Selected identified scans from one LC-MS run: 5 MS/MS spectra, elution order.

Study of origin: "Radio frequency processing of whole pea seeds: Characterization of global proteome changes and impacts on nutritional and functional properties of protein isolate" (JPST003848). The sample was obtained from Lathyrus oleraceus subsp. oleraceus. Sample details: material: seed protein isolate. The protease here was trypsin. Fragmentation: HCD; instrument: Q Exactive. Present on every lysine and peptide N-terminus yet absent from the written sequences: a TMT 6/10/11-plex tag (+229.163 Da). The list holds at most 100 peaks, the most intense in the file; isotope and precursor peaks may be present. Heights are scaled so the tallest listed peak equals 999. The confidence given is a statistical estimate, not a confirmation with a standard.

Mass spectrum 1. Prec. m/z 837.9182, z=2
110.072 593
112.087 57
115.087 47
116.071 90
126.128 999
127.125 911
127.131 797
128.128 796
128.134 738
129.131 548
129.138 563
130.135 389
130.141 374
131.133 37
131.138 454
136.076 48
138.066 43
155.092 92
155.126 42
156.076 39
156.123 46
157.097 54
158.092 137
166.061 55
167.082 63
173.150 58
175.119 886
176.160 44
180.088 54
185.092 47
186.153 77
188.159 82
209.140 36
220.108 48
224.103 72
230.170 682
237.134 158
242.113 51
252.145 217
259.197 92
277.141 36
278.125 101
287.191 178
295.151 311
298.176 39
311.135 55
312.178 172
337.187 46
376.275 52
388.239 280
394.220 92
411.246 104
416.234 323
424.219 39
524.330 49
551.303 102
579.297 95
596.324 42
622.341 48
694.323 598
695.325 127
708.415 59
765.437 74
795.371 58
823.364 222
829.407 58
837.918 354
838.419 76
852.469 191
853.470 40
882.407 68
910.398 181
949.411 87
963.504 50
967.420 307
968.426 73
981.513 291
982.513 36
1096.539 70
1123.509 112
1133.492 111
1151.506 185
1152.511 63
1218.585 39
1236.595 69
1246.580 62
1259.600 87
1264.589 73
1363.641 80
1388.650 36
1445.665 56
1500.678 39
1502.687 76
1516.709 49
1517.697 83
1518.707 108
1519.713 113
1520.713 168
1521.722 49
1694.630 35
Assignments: y1 +R = 175.119, y2 +H = 312.178, y3 +V = 411.246, y4 +I = 524.330, y6 +PS = 708.415, y7 +G = 765.437, y8 +S = 852.469, y9 +E = 981.513, y10 +D = 1096.539, y11 +Y = 1259.600, y12 +E = 1388.650, b1 +G = 287.191, b2 +E = 416.234, b3 +Y = 579.297, b4 +D = 694.323, b5 +E = 823.364, b6 +S = 910.398, b7 +G = 967.420, b9 +PS = 1151.506, b10 +I = 1264.589, y1-17 = 158.092, y2-17 = 295.151, y3-17 = 394.220, y9-18 = 963.504, b7-18 = 949.411, b9-18 = 1133.492, b10-18 = 1246.580, a1 = 259.197, a2 = 388.239, a3 = 551.303, a5 = 795.371, a6 = 882.407, a9 = 1123.509, a10 = 1236.595, precursor-17^2 = 829.407, precursor^2 = 837.918, int(PS-28) = 157.097, int(PS-18) = 167.082, int(PS) = 185.092, int(VH-28) = 209.140, int(SGP-18) = 224.103, int(VH) = 237.134, int(SGP) = 242.113, int(PSI) = 298.176, H immonium = 110.072, R-17 immonium = 112.087, Y immonium = 136.076, whole tag = 230.170, reporter ion = 126.128, reporter ion = 127.125, reporter ion = 127.131, reporter ion = 128.128, reporter ion = 128.134, reporter ion = 129.131, reporter ion = 129.138, reporter ion = 130.135, reporter ion = 130.141, reporter ion = 131.133, reporter ion = 131.138, b4 13C = 695.325, precursor^2 13C = 838.419, y8 13C = 853.470, b7 13C = 968.426, y9 13C = 982.513, b9 13C = 1152.511
Likeliest peptide: GEYDESGPSIVHR - 99%
Mass error: +0.4 ppm; Taxon: Pisum sativum

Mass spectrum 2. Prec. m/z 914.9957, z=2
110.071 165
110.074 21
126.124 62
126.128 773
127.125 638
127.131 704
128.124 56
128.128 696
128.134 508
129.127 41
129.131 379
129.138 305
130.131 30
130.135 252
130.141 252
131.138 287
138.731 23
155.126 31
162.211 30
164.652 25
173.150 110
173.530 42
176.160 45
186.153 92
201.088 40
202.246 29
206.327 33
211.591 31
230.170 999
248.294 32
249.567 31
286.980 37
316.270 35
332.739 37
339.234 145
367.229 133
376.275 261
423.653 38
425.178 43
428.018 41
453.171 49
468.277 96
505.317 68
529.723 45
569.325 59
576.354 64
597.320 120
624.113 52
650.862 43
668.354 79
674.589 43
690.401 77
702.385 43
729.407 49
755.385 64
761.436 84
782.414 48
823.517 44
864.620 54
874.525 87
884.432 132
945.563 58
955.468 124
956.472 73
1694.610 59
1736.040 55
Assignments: y1 +K = 376.275, y2 +E = 505.317, y3 +A = 576.354, y4 +N = 690.401, y5 +A = 761.436, y6 +L = 874.525, y7 +A = 945.563, b1 +H = 367.229, b2 +T = 468.277, b3 +E = 597.320, b4 +A = 668.354, b5 +S = 755.385, b6 +E = 884.432, b7 +A = 955.468, a1 = 339.234, a3 = 569.325, int(EA) = 201.088, H immonium = 110.071, whole tag = 230.170, reporter ion = 126.124, reporter ion = 126.128, reporter ion = 127.125, reporter ion = 127.131, reporter ion = 128.124, reporter ion = 128.128, reporter ion = 128.134, reporter ion = 129.127, reporter ion = 129.131, reporter ion = 129.138, reporter ion = 130.131, reporter ion = 130.135, reporter ion = 130.141, reporter ion = 131.138, b7 13C = 956.472
Likeliest peptide: HTEASEALANAEK - 99%
Mass error: +2.0 ppm

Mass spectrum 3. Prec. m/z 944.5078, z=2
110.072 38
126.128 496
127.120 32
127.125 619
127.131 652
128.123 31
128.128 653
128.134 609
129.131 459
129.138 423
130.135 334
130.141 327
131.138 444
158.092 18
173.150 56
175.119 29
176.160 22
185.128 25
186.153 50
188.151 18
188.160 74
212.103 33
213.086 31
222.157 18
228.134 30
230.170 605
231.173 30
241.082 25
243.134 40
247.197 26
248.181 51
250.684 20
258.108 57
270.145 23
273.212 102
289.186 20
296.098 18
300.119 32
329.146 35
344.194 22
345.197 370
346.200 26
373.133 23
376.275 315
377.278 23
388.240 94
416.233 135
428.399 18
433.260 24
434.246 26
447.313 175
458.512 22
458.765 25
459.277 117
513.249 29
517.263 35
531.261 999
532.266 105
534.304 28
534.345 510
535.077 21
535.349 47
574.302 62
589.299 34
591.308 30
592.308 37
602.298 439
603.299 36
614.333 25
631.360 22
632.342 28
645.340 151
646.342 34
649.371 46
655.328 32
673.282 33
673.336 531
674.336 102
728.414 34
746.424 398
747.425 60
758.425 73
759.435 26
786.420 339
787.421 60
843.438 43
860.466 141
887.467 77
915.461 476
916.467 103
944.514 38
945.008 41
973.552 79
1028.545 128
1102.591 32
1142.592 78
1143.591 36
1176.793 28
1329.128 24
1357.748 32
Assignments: y1 +K = 376.275, y2 +A = 447.313, y3 +S = 534.345, y4 +D = 649.371, y5 +P = 746.424, y6 +N = 860.466, y7 +I = 973.552, y8 +E = 1102.591, y11 +AAL = 1357.748, b1 +D = 345.197, b2 +A = 416.233, b3 +D = 531.261, b4 +A = 602.298, b5 +A = 673.336, b6 +L = 786.420, b7 +E = 915.461, b8 +I = 1028.545, b9 +N = 1142.592, y4-18 = 631.360, y4-17 = 632.342, y5-18 = 728.414, y6-17 = 843.438, b3-18 = 513.249, b5-18 = 655.328, a2 = 388.240, a4 = 574.302, a5 = 645.340, a6 = 758.425, a7 = 887.467, int(AL) = 185.128, int(NP) = 212.103, int(PD) = 213.086, int(IN) = 228.134, int(LE) = 243.134, int(ADA) = 258.108, int(PDS) = 300.119, int(ADAA) = 329.146, whole tag = 230.170, reporter ion = 126.128, reporter ion = 127.120, reporter ion = 127.125, reporter ion = 127.131, reporter ion = 128.123, reporter ion = 128.128, reporter ion = 128.134, reporter ion = 129.131, reporter ion = 129.138, reporter ion = 130.135, reporter ion = 130.141, reporter ion = 131.138, whole tag 13C = 231.173, b1 13C = 346.200, y1 13C = 377.278, b3 13C = 532.266, y3 13C = 535.349, b4 13C = 603.299, a5 13C = 646.342, b5 13C = 674.336, y5 13C = 747.425, a6 13C = 759.435, b6 13C = 787.421, b7 13C = 916.467, b9 13C = 1143.591
Likeliest peptide: DADAALEINPDSAK - 99%
Mass error: +1.0 ppm; Taxon: Pisum sativum

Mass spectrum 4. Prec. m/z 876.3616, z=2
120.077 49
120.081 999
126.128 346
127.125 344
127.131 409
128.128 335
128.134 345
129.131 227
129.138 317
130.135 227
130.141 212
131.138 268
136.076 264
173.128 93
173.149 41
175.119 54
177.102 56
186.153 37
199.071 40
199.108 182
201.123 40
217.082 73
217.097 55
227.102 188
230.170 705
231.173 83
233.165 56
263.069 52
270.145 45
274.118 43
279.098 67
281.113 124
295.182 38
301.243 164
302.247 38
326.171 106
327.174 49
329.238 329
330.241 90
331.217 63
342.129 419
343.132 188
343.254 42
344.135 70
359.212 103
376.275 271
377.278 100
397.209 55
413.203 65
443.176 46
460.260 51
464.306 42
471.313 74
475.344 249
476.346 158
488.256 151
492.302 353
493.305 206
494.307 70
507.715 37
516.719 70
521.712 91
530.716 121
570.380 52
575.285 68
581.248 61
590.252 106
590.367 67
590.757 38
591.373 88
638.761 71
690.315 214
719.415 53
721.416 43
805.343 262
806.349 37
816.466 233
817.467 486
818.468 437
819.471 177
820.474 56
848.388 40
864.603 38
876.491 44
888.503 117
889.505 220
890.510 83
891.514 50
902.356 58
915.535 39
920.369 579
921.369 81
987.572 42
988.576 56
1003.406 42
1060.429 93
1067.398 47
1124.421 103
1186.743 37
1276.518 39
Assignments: y2 +FD = 281.113, b1 +E = 359.212, b2 +E = 488.256, b3 +S = 575.285, b4 +D = 690.315, b5 +D = 805.343, b6 +D = 920.369, b7 +M[Oxidation] = 1067.398, b8 +G = 1124.421, b6-18 = 902.356, b7-64 = 1003.406, b8-64 = 1060.429, a1 = 331.217, a2 = 460.260, F immonium = 120.081, whole tag = 230.170, reporter ion = 126.128, reporter ion = 127.125, reporter ion = 127.131, reporter ion = 128.128, reporter ion = 128.134, reporter ion = 129.131, reporter ion = 129.138, reporter ion = 130.135, reporter ion = 130.141, reporter ion = 131.138, whole tag 13C = 231.173, b5 13C = 806.349, b6 13C = 921.369
Likeliest peptide: EESDDDM[Oxidation]GFSLFD - 99%
Mass error: +0.2 ppm

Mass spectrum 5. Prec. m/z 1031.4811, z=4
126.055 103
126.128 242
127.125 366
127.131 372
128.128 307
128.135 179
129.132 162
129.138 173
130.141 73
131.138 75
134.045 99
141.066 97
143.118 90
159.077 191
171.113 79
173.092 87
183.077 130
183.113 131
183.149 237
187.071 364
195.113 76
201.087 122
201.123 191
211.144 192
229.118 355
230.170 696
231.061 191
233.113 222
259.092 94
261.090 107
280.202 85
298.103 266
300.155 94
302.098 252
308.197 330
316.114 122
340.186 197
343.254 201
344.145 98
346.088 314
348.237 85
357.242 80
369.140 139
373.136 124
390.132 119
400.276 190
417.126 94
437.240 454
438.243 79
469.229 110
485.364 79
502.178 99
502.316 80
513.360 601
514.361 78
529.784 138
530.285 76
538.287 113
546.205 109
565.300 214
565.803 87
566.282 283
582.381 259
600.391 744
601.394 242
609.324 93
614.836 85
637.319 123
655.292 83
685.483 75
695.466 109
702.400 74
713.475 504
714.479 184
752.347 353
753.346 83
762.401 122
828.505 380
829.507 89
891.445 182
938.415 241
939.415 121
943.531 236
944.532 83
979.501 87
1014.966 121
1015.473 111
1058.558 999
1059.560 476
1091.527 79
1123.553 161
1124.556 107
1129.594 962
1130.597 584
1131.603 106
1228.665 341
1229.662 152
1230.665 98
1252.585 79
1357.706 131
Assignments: y1 +D = 134.045, y2 +V = 233.113, y6 = 979.501, y8 +GS = 1123.553, y9 +E = 1252.585, b1 +L = 343.254, b2 +G = 400.276, b3 +L = 513.360, b4 +S = 600.391, b5 +I = 713.475, b6 +D = 828.505, b7 +D = 943.531, b8 +D = 1058.558, b9 +A = 1129.594, y3-18 = 344.145, b4-18 = 582.381, b5-18 = 695.466, a3 = 485.364, a5 = 685.483, int(EAD-18) = 298.103, int(DDA) = 302.098, int(PPL) = 308.197, int(EAD) = 316.114, int(PLE) = 340.186, int(DDD) = 346.088, int(ADAD) = 373.136, int(MEE) = 390.132, int(DDDA) = 417.126, int(PPLE) = 437.240, int(PLEE) = 469.229, int(GSK) = 502.316, int(PPLEE) = 566.282, int(PPLEEA) = 637.319, int(PLEEAD) = 655.292, whole tag = 230.170, reporter ion = 126.128, reporter ion = 127.125, reporter ion = 127.131, reporter ion = 128.128, reporter ion = 128.135, reporter ion = 129.132, reporter ion = 129.138, reporter ion = 130.141, reporter ion = 131.138, int(PPLE) 13C = 438.243, b3 13C = 514.361, b4 13C = 601.394, b5 13C = 714.479, b6 13C = 829.507, b7 13C = 944.532, b8 13C = 1059.560, y8 13C = 1124.556, b9 13C = 1130.597, b9 13C2 = 1131.603
Likeliest peptide: LGLSIDDDATEADADMPPLEEADADAEGSKMEEVD - 90%
Mass error: +5.9 ppm; Taxon: Pisum sativum